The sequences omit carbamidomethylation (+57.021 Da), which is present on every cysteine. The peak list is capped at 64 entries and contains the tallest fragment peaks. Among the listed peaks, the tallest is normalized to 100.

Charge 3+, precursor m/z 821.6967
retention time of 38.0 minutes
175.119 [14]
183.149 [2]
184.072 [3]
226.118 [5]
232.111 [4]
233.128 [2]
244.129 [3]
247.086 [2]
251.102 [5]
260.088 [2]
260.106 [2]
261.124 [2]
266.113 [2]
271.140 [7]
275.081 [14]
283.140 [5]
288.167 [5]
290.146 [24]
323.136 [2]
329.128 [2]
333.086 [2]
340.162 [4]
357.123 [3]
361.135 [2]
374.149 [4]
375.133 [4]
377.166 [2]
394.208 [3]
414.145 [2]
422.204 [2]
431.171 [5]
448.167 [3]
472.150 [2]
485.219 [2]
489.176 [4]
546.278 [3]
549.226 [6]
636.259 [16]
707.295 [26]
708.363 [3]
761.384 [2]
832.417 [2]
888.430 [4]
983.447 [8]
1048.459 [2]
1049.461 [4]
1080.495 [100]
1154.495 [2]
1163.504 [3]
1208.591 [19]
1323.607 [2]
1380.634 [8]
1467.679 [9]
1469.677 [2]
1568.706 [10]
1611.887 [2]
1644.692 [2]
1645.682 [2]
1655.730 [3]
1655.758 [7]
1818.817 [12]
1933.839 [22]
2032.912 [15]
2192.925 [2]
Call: GVNCVDYSTSGDKPYLASGSDDR (99%)
Mods: only the fixed ones | Theoretical neutral mass: 2462.0656 Da | Share of listed intensity explained: 82% | Backbone bonds with an ion: 17 of 22 | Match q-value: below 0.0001 | Source protein: Beta'-coat protein (A0A3Q0KCM5) | Taxon: Schistosoma mansoni | Neutral mass: 2462.068 Da
Annotation:
175.119 → y1
232.111 → internal-CV-CO
233.128 → internal-PY-CO
244.129 → internal-DK
247.086 → internal-NC-CO
251.102 → internal-YS
260.088 → internal-SGD
260.106 → internal-CV
261.124 → internal-PY
266.113 → y5-H2O 2+
271.140 → b3
275.081 → internal-NC
290.146 → y2
361.135 → internal-TSGD
374.149 → internal-VNC
375.133 → internal-CVD
414.145 → b4-NH3
431.171 → b4
489.176 → internal-NCVD
549.226 → y5
636.259 → y6
707.295 → y7
983.447 → y9
1080.495 → y10
1208.591 → y11
1323.607 → y12
1380.634 → y13
1467.679 → y14
1568.706 → y15
1655.758 → y16
1818.817 → y17
1933.839 → y18
2032.912 → y19
2192.925 → y20

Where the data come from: Source species: Schistosoma mansoni. Sample conditions: material: esophageal fragment; time: adult, 45 days after mouse infection. Proteins were subjected to digestion with trypsin.